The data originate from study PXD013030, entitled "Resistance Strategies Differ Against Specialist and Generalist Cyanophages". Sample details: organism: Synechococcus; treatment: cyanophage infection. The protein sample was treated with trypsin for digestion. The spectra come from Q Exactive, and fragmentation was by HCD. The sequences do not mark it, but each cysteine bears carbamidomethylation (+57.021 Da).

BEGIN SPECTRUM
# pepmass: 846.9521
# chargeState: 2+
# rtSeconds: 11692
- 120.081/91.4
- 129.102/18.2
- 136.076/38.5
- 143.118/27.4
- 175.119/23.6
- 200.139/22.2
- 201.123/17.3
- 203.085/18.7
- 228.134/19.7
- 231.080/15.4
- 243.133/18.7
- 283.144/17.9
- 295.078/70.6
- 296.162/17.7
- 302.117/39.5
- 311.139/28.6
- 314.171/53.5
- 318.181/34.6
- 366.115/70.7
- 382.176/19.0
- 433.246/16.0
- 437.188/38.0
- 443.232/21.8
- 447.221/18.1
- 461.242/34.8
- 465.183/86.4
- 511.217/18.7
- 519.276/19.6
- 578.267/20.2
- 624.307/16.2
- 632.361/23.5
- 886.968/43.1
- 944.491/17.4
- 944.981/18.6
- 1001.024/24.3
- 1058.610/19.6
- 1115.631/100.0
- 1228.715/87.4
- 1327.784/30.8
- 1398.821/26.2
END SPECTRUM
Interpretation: M(ox)M(ox)AVLGAELILTEAAK
Certainty: very likely, 90%
Close rivals: none found
Modifications: oxidation on M1 and oxidation on M2
Formula: C73H129N17O24S2
Calculated mass: 1691.8838 Da
Precursor mass error: +3.5 ppm
Share of listed intensity explained: 59%
Backbone bonds with an ion: 7 of 15
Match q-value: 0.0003
Assigned peaks: [(129.102, "y1-H2O"), (200.139, "y2-H2O"), (201.123, "y2-NH3"), (231.080, "b2-CH4SO"), (243.133, "int EL"), (295.078, "b2"), (296.162, "int AEL-H2O"), (302.117, "b3-CH4SO"), (314.171, "int AEL"), (366.115, "b3"), (437.188, "a4"), (465.183, "b4"), (519.276, "y5"), (578.267, "b5"), (632.361, "y6"), (1058.610, "y10"), (1115.631, "y11"), (1228.715, "y12"), (1327.784, "y13"), (1398.821, "y14")]